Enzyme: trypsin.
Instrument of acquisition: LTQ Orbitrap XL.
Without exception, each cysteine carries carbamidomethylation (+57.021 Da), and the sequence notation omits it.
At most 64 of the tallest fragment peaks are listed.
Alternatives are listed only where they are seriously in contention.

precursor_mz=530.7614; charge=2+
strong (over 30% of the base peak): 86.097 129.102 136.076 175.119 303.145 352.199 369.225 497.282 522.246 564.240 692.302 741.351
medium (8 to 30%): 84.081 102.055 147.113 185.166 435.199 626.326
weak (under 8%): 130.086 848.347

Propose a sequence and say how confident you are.
YRDEQPPR
ID confidence: 0.99

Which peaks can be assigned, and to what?
102.055 -> immonium E, 136.076 -> immonium Y, 175.119 -> y1, 303.145 -> b2-NH3, 352.199 -> y3-NH3, 369.225 -> y3, 435.199 -> b3, 497.282 -> y4, 522.246 -> parent-NH3^2, 564.240 -> b4, 626.326 -> y5, 692.302 -> b5, 741.351 -> y6

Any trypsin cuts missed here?
1 skipped, after R2.

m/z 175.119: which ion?
It is y1 at m/z 175.119: the last residue (R), charge 1+.